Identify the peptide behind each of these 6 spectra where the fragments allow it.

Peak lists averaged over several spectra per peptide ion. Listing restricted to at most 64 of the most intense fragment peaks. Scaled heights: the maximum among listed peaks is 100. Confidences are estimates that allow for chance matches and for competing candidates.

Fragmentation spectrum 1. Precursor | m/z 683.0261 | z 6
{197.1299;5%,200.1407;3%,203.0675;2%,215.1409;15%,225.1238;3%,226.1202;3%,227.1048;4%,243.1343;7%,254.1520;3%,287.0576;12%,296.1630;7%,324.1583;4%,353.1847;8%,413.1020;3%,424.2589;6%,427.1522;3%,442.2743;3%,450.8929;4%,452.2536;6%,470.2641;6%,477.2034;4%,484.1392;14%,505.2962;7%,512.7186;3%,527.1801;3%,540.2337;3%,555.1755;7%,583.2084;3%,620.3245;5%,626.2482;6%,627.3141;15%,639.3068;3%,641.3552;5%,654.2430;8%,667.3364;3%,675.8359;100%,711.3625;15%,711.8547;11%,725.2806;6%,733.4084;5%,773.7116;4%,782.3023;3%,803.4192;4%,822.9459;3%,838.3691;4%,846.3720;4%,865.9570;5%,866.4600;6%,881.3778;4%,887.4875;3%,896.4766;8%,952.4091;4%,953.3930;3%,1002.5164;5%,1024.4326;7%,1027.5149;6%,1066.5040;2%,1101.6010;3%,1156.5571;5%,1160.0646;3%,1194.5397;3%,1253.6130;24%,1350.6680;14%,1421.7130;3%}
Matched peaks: {"y5": 641.3552, "y7": 887.4875, "y8": 1002.5164, "y9": 1101.6010, "y20(2+)": 1160.0646, "y20(3+)": 773.7116, "y24(3+)": 896.4766, "b4-18": 427.1522, "b5-18": 540.2337, "b6-18": 639.3068}
Sequence: EAEDLVLIALNKPVGIVSTTEDGERDNIVDFVNHSKR
Confidence in the match: uncertain, 60%

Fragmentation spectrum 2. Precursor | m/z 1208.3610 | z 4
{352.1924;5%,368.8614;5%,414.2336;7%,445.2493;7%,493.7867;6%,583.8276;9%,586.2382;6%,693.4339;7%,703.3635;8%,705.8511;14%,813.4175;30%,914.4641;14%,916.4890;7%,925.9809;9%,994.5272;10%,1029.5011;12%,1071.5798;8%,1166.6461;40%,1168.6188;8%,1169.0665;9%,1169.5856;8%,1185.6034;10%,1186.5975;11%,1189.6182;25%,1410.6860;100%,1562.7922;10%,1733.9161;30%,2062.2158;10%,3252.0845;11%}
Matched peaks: {"y4": 445.2493, "y8": 813.4175, "y9": 914.4641, "y10": 1029.5011, "y14": 1410.6860, "y14(2+)": 705.8511, "y17": 1733.9161, "b9": 994.5272}
Sequence: DNVLLARPDASEQELQAALDN[+0.9840]AWVSEFLPLLPQGVDTPVGDQAAR
Confidence in the match: uncertain, 55%
Not ruled out: DN[+0.9840]VLLARPDASEQELQAALDNAWVSEFLPLLPQGVDTPVGDQAAR - outside chance, 5%
The fragments leave the site open.

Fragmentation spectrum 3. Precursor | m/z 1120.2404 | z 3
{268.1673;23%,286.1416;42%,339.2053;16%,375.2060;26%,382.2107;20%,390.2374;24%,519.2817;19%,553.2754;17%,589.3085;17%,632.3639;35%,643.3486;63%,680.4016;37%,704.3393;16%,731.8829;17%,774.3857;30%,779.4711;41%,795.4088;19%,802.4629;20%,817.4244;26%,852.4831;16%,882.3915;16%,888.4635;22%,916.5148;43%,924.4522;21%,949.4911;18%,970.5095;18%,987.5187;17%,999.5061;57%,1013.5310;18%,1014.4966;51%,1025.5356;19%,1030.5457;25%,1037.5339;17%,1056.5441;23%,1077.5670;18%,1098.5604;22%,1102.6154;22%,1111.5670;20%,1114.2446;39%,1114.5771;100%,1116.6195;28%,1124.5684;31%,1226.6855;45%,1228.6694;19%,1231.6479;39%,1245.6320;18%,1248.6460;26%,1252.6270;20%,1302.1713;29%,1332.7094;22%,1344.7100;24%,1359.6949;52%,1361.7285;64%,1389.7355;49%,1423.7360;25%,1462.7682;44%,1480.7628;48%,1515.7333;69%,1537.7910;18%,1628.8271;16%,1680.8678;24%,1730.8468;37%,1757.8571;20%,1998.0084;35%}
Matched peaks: {"y5": 553.2754, "y7": 795.4088, "y8": 924.4522, "y9": 1037.5339, "y10": 1124.5684, "y11": 1252.6270, "y13": 1462.7682, "y13(2+)": 731.8829, "y15": 1680.8678, "y22-18(2+)": 1245.6320, "y23-18(2+)": 1302.1713, "y24-18(2+)": 1359.6949, "y25-18(2+)": 1423.7360, "y26-18(2+)": 1480.7628, "y27-17(2+)": 1537.7910, "precursor-18(3+)": 1114.2446, "precursor-17(3+)": 1114.5771, "internal IN[+0.9840]G": 286.1416, "internal PLQ": 339.2053}
Sequence: E[-18.0106]GVINKDIN[+0.9840]GVVRWDFAPLQSLELEAGYSR
Confidence in the match: uncertain, 50%
Not ruled out: E[-18.0106]GVIN[+0.9840]KDINGVVRWDFAPLQSLELEAGYSR - uncertain, 40%
The fragments leave the site open.

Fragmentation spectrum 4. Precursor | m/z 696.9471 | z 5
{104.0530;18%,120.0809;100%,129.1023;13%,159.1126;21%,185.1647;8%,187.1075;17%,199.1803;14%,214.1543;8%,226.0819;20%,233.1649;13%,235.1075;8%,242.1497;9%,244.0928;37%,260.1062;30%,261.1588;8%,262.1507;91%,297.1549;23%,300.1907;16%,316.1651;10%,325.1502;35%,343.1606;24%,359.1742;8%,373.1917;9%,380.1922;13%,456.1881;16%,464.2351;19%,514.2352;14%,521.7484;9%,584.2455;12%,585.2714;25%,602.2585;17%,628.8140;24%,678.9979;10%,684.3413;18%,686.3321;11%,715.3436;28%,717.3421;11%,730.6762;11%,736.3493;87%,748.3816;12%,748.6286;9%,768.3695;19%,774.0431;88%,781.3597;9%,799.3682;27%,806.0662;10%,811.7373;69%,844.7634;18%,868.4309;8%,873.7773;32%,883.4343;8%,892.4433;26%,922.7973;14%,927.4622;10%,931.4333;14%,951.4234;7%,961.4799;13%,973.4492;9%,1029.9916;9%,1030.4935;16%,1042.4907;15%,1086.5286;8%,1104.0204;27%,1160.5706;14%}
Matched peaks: {"y2": 262.1507, "y4": 514.2352, "y5": 585.2714, "y6": 684.3413, "y7": 799.3682, "y8": 927.4622, "y8(2+)": 464.2351, "y9": 1042.4907, "y9(2+)": 521.7484, "y11(2+)": 628.8140, "y12(2+)": 686.3321, "y16(2+)": 892.4433, "y18(3+)": 678.9979, "y19(3+)": 717.3421, "y20(2+)": 1104.0204, "y20(3+)": 736.3493, "y21(2+)": 1160.5706, "y21(3+)": 774.0431, "y22(3+)": 811.7373, "y23(3+)": 844.7634, "y24(3+)": 873.7773, "y25(3+)": 922.7973, "b2": 244.0928, "b3": 343.1606, "b5": 602.2585, "b6": 715.3436, "y7-18": 781.3597, "y16-18(2+)": 883.4343, "b2-18": 226.0819, "b3-18": 325.1502, "b4-18": 456.1881, "b5-18": 584.2455, "b8-18": 931.4333, "b9-18": 1030.4935, "internal SV-28": 159.1126, "internal SV": 187.1075, "internal QL-28": 214.1543, "internal LF-28": 233.1649, "internal FS": 235.1075, "internal QL": 242.1497, "internal MQ": 260.1062, "internal LF": 261.1588, "internal SVL": 300.1907, "internal VMQ": 359.1742, "internal MQL": 373.1917, "imm M": 104.0530, "imm F": 120.0809}
Sequence: ENVMQLFSVLLGDNHGLEIDTLDKDVAHDSR
Confidence in the match: secure, 99%

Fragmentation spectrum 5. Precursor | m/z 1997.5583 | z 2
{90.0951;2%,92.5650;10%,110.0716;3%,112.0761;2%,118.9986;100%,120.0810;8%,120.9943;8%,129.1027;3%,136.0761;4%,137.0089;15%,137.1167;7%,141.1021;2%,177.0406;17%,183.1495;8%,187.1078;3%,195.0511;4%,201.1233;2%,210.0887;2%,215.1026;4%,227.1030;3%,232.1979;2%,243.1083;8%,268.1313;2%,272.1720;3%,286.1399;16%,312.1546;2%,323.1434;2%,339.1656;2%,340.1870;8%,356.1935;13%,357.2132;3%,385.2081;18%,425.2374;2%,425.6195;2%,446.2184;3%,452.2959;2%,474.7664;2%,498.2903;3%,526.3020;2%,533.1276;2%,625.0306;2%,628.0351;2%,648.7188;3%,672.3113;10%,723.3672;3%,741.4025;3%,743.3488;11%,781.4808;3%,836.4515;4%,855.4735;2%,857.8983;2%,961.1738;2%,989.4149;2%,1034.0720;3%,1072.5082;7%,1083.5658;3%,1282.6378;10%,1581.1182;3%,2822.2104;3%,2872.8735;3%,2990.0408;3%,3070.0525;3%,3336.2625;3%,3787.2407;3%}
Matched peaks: {"y2": 272.1720, "y4": 446.2184, "y6": 672.3113, "y7": 743.3488, "y10": 1072.5082, "y12": 1282.6378, "b2": 215.1026, "b3": 286.1399, "b4": 385.2081, "b5": 498.2903, "b3-18": 268.1313, "b7-18": 723.3672, "b8-18": 836.4515, "a2": 187.1078, "a4": 357.2132, "internal PEI": 340.1870}
Sequence: DVAVLN[+0.9840]QLPLVQPEIVPVGATIDDTLPITVEAPEACPR
Confidence in the match: probable, 90%

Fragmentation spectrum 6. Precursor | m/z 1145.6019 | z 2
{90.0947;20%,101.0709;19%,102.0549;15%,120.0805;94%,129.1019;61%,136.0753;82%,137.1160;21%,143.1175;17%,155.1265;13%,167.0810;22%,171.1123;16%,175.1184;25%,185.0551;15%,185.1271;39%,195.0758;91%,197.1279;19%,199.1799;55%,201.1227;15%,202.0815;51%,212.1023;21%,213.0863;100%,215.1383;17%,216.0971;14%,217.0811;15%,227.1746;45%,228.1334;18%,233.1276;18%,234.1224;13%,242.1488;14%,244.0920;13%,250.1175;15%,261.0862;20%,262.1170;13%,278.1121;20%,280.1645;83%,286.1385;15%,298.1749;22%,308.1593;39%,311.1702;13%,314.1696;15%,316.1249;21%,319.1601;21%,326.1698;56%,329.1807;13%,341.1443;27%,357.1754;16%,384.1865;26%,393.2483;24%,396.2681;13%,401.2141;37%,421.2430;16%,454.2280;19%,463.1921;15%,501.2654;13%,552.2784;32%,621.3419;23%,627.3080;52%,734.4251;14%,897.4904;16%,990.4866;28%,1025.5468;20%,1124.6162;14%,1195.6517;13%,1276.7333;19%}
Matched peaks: {"y1": 175.1184, "y3": 401.2141, "y5": 627.3080, "y8": 990.4866, "b3": 329.1807, "y3-17": 384.1865, "b3-18": 311.1702, "a1": 102.0549, "internal LAG": 242.1488, "internal ELA": 314.1696, "imm F": 120.0805, "imm Y": 136.0753}
Sequence: EAKILELAGFLDSYIPEPER
Confidence in the match: probable, 90%

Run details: Biological source: Escherichia coli. Frag. method: HCD.